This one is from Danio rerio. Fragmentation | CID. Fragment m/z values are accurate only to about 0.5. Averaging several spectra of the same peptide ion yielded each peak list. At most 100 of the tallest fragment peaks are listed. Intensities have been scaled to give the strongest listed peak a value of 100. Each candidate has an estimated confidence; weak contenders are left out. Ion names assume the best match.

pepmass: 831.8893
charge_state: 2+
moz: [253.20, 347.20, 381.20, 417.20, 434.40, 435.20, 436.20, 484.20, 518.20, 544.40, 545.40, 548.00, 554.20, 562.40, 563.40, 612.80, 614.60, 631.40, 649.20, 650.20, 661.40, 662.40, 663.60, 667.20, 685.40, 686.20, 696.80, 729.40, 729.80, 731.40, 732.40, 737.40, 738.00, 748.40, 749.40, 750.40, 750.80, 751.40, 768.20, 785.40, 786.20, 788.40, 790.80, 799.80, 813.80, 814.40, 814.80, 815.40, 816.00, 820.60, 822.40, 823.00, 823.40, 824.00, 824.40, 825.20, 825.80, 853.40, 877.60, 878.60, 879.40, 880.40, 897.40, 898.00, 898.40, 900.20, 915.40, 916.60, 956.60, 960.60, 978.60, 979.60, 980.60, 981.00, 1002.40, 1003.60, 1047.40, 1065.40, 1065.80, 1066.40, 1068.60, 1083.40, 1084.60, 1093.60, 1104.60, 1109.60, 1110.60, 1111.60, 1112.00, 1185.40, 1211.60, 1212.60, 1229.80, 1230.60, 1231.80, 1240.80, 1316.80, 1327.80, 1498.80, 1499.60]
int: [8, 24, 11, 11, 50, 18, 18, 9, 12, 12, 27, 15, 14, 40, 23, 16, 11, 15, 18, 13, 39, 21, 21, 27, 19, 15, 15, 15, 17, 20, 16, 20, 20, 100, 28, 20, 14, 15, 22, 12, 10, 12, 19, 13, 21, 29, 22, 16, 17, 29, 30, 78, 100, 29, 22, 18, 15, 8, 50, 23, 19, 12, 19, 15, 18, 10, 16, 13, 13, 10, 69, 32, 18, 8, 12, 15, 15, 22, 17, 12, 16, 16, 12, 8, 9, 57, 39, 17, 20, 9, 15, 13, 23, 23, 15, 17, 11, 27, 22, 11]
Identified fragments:
- y3, 347.20
- y4, 434.40
- y4 M+1, 435.20
- y5-H2O, 544.40
- y5-NH3, 545.40
- b5, 554.20
- y5, 562.40
- y6, 661.40
- y6 M+1, 662.40
- b6-H2O, 667.20
- b6, 685.40
- y13 2+, 738.00
- y7, 748.40
- y7 M+1, 749.40
- parent-H2O 2+, 823.00
- y8, 877.60
- y8 M+1, 878.60
- b8-H2O, 897.40
- b8, 915.40
- y9-H2O, 960.60
- y9, 978.60
- y9 M+1, 979.60
- b9, 1002.40
- y10, 1109.60
- y10 M+1, 1110.60
- b11-H2O, 1211.60
- y11, 1240.80
- b12, 1316.80
- y12, 1327.80
- b14-H2O, 1498.80
Best candidate: TSFSMMTESVQSSLK - firm
Modifications: none; Calculated mass: 1661.7641 Da; Intensity explained: 44%; Taxon: Danio rerio